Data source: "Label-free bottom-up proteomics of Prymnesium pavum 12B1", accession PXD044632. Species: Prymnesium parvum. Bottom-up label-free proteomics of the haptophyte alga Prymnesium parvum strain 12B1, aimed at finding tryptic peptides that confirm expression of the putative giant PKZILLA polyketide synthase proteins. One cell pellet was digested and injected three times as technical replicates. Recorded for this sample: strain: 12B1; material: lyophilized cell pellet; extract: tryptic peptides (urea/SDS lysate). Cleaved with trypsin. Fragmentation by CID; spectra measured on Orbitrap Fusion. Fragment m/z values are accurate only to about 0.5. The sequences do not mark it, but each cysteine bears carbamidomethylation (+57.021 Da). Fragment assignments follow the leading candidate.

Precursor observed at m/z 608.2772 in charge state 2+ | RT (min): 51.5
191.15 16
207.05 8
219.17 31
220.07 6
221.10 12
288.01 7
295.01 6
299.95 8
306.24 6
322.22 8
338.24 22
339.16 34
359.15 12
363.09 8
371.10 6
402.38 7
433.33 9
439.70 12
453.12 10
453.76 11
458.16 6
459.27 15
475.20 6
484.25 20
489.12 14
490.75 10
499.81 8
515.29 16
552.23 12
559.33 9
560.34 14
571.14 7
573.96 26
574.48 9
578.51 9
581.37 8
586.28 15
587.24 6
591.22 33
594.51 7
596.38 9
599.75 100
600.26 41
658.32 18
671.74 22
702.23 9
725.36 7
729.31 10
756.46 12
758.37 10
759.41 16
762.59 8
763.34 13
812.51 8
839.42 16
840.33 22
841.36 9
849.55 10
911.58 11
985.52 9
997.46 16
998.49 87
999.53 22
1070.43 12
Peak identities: 839.42 y7 | 997.46 y9 +SA | 219.17 b2 +FA | 306.24 b3 +S | 288.01 b3-H2O | 359.15 b4-H2O | 475.20 b5-NH3 | 191.15 a2 | 600.26 p-NH3^2
Putative peptide: FASADEYDAVK 90%
Monoisotopic mass: 1214.5455 Da
Precursor mass error: -4.7 ppm
Bond coverage: 3 of 10
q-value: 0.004
Order not shown by the fragments: F1-A2, D5-K11